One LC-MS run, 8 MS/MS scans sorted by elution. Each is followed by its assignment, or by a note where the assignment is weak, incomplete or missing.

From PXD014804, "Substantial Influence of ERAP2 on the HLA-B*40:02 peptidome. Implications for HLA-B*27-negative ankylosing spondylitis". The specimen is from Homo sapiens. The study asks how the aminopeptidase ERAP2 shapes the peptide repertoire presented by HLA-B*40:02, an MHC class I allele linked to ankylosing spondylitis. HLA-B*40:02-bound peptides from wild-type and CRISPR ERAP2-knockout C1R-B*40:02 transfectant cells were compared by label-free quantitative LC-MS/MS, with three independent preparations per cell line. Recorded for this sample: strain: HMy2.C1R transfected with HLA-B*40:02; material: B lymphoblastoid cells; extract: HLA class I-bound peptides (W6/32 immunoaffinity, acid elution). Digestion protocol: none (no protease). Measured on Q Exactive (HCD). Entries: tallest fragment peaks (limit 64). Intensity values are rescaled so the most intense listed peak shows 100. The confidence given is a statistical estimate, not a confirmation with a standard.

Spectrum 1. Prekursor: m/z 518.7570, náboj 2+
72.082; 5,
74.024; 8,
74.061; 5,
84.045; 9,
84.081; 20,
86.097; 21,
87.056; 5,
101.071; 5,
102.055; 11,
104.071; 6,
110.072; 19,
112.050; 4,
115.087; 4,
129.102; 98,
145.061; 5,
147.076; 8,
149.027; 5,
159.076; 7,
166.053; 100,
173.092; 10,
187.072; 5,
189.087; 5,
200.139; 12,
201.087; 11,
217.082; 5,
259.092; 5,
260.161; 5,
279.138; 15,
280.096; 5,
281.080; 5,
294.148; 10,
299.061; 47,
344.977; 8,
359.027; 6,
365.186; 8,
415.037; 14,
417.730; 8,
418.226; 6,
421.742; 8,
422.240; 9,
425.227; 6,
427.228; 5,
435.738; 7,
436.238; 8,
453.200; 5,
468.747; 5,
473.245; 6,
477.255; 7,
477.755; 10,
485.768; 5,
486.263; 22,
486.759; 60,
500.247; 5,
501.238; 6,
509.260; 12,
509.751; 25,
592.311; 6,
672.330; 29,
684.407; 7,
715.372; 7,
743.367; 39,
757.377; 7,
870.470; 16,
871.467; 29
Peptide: REVGTEAKM[Oxidation]
Confidence: 50%
Alternative assignments: none
Neutral mass: 1035.499 Da
Peak identities: 72.082 = immonium V, 74.061 = immonium T, 84.045 = immonium E-H2O, 84.081 = immonium K-NH3, 102.055 = immonium E, 166.053 = y1, 294.148 = y2, 365.186 = y3, 427.228 = b8-H2O^2, 436.238 = b8^2, 486.759 = prec-CH4SO^2, 509.751 = prec-H2O^2, 672.330 = b6, 715.372 = a7, 743.367 = b7, 871.467 = b8

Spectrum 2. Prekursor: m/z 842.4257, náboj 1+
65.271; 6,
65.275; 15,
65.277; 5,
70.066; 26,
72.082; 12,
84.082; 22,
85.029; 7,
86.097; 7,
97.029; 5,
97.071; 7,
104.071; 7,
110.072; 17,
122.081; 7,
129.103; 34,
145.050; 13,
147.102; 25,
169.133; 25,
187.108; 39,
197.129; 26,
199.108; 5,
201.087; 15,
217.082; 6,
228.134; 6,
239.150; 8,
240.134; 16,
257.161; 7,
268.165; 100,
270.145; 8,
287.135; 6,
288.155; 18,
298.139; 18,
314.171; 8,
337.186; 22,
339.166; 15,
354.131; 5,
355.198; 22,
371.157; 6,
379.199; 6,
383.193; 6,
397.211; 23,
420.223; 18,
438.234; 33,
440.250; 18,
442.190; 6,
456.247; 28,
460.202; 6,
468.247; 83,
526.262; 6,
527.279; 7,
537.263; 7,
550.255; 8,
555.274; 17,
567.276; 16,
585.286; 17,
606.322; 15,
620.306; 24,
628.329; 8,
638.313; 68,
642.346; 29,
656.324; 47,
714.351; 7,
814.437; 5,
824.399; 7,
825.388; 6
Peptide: AEPVASTPA
Confidence: 95%
Alternative assignments: none
Chemical formula: C36H59N9O14; Calculated monoisotopic mass: 841.4181 Da; Error: +0.3 ppm; Share of listed intensity explained: 54%; Bonds covered: 6 of 8; Neutral mass: 841.418 Da
Peak identities: 70.066 = immonium P, 72.082 = immonium V, 187.108 = y2, 201.087 = b2, 268.165 = internal PVA, 270.145 = a3, 288.155 = y3, 298.139 = b3, 355.198 = internal PVAS, 379.199 = b4-H2O, 397.211 = b4, 440.250 = a5, 456.247 = internal PVAST, 468.247 = b5, 527.279 = y6-H2O, 537.263 = b6-H2O, 555.274 = b6, 628.329 = a7, 638.313 = b7-H2O, 642.346 = y7, 656.324 = b7

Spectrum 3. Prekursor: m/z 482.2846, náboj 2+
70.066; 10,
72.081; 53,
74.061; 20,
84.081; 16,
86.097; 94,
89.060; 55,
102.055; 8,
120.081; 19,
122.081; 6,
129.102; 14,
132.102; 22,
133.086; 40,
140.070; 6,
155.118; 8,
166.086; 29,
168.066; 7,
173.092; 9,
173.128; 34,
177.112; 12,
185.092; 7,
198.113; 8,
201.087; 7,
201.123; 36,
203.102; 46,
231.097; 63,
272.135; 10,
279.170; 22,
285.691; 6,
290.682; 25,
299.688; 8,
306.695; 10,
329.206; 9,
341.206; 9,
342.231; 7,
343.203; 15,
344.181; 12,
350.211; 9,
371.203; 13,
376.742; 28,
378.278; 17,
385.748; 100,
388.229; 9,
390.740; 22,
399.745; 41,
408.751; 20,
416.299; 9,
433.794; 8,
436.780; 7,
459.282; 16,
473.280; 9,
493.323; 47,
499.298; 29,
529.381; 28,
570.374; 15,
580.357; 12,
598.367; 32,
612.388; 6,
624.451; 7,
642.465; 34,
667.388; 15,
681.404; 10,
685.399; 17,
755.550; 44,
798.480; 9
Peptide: RDVKVSLF
Confidence: 90%
Alternative assignments: none
Chemical formula: C44H74N12O12; Calculated monoisotopic mass: 962.5549 Da; Error: -0.3 ppm; Share of listed intensity explained: 37%; Bonds covered: 6 of 7; Neutral mass: 962.555 Da
Peak identities: 72.081 = immonium V, 84.081 = immonium K-NH3, 86.097 = immonium L/I, 120.081 = immonium F, 166.086 = y1, 272.135 = b2, 279.170 = y2, 290.682 = b5-H2O^2, 299.688 = b5^2, 343.203 = b6^2, 371.203 = b3, 390.740 = b7-H2O^2, 399.745 = b7^2, 473.280 = prec-H2O^2, 499.298 = b4, 570.374 = a5, 580.357 = b5-H2O, 598.367 = b5, 667.388 = b6-H2O, 685.399 = b6, 798.480 = b7

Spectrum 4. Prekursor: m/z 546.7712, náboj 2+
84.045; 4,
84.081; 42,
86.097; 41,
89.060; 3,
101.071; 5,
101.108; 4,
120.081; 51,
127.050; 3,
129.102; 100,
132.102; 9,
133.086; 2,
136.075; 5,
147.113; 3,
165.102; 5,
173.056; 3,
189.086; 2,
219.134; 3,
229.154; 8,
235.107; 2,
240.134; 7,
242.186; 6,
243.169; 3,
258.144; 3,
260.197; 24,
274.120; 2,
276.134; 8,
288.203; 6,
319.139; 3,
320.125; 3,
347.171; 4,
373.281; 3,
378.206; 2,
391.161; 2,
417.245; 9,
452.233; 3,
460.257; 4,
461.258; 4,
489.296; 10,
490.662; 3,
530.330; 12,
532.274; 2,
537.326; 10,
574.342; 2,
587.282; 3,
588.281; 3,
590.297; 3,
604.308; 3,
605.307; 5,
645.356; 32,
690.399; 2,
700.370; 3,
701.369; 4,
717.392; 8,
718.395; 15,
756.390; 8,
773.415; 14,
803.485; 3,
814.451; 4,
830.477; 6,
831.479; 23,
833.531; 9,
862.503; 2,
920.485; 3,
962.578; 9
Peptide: GDFQDIERI
Confidence: 99%
Alternative assignments: none
Chemical formula: C47H73N13O17; Calculated monoisotopic mass: 1091.5247 Da; Error: +2.8 ppm; Share of listed intensity explained: 35%; Bonds covered: 7 of 8; Neutral mass: 1091.528 Da
Peak identities: 84.045 = immonium E-H2O, 86.097 = immonium L/I, 101.071 = immonium Q, 120.081 = immonium F, 132.102 = y1, 173.056 = b2, 288.203 = y2, 320.125 = b3, 378.206 = y6-H2O^2, 391.161 = internal DFQ, 417.245 = y3, 452.233 = y7-NH3^2, 530.330 = y4, 645.356 = y5, 756.390 = y6-NH3, 773.415 = y6, 920.485 = y7
Probably co-isolated: KEFAQIIKI, charge 2, m/z 545.34; its peaks: 258.144 = b2, 260.197 = y2, 373.281 = y3, 604.308 = b5, 717.392 = b6, 830.477 = b7

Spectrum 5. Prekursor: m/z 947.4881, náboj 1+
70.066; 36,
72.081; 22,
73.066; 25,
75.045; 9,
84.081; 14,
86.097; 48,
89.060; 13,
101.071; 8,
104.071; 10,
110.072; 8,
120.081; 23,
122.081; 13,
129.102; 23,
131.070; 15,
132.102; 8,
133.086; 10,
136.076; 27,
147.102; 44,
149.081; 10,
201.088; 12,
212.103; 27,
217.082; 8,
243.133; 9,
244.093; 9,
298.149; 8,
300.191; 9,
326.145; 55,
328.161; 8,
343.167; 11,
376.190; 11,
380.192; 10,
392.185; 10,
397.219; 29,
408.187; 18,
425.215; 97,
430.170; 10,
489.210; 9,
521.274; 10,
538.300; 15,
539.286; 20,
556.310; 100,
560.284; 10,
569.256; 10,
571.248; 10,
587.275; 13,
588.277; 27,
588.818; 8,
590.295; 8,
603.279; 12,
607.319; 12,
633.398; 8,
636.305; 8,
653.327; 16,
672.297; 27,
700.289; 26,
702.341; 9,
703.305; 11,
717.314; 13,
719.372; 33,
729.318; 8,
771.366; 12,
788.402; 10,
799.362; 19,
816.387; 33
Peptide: LDYPNNVL
Confidence: 90%
Alternative assignments: none
Chemical formula: C43H66N10O14; Calculated monoisotopic mass: 946.4760 Da; Error: +5.1 ppm; Share of listed intensity explained: 49%; Bonds covered: 5 of 7; Neutral mass: 946.481 Da
Peak identities: 70.066 = immonium P, 72.081 = immonium V, 86.097 = immonium L/I, 132.102 = y1, 136.076 = immonium Y, 326.145 = internal PNN, 328.161 = internal NNV, 392.185 = b3, 425.215 = internal PNNV, 489.210 = internal YPNN, 539.286 = y5-NH3, 556.310 = y5, 603.279 = b5, 700.289 = b6-NH3, 702.341 = y6-NH3, 717.314 = b6, 719.372 = y6, 799.362 = b7-NH3, 816.387 = b7

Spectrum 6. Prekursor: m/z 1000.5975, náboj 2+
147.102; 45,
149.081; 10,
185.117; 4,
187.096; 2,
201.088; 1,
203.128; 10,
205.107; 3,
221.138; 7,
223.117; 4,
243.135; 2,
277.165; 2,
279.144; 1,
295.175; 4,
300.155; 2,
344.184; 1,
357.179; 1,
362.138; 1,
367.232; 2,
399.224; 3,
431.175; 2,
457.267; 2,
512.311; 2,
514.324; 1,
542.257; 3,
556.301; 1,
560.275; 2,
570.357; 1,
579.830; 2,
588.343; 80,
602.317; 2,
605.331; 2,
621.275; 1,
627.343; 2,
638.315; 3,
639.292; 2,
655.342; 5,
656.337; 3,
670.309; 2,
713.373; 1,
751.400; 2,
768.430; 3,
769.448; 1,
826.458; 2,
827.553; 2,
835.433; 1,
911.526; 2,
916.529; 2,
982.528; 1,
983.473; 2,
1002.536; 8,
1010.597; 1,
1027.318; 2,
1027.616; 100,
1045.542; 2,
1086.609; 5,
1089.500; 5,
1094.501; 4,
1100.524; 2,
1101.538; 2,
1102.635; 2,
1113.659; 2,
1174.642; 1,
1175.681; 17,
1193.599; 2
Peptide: no confident match
Neutral mass: 1999.180 Da

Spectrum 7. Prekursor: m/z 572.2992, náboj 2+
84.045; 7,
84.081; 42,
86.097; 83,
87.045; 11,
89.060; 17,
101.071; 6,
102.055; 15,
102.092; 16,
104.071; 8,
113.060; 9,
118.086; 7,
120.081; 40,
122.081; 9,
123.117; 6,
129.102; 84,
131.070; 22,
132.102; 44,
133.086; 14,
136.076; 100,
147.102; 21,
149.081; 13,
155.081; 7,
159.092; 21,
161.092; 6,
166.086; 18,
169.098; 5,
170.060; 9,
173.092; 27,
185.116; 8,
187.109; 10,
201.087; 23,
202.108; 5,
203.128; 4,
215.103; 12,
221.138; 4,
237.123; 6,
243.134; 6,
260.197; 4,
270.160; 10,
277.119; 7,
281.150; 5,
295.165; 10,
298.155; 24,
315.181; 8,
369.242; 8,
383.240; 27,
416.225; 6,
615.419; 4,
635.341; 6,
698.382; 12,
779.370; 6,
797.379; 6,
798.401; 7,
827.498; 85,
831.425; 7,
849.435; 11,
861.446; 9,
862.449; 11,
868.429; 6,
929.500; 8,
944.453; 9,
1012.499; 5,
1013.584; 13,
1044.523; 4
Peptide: VDYKLETYL
Confidence: 65%
Alternative assignments: none
Neutral mass: 1142.584 Da
Peak identities: 84.045 = immonium E-H2O, 84.081 = immonium K-NH3, 86.097 = immonium L/I, 102.055 = immonium E, 132.102 = y1, 136.076 = immonium Y, 187.109 = a2, 215.103 = b2, 295.165 = y2, 831.425 = b7-H2O, 849.435 = b7, 929.500 = y7, 1012.499 = b8, 1044.523 = y8

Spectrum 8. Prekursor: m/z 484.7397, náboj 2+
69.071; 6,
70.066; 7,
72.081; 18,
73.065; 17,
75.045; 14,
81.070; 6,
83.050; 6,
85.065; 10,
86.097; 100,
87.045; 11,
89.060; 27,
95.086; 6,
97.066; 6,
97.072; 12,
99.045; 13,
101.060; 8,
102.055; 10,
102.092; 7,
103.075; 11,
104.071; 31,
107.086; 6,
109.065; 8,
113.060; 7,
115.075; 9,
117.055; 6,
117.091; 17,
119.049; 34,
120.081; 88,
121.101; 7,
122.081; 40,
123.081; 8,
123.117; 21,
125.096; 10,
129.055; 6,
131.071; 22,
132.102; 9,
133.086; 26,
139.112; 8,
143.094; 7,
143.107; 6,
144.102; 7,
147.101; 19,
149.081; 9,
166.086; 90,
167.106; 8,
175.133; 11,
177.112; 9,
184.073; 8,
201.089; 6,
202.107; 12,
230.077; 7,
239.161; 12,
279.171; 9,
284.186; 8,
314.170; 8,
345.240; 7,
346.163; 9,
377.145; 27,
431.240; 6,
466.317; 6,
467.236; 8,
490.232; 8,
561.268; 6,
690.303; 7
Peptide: NDFLAEIF
Confidence: 90%
Alternative assignments: none
Chemical formula: C46H65N9O14; Calculated monoisotopic mass: 967.4651 Da; Error: -0.3 ppm; Share of listed intensity explained: 37%; Bonds covered: 6 of 7; Neutral mass: 967.465 Da
Peak identities: 86.097 = immonium L/I, 102.055 = immonium E, 120.081 = immonium F, 166.086 = y1, 230.077 = b2, 279.171 = y2, 314.170 = internal LAE, 377.145 = b3, 490.232 = b4, 561.268 = b5, 690.303 = b6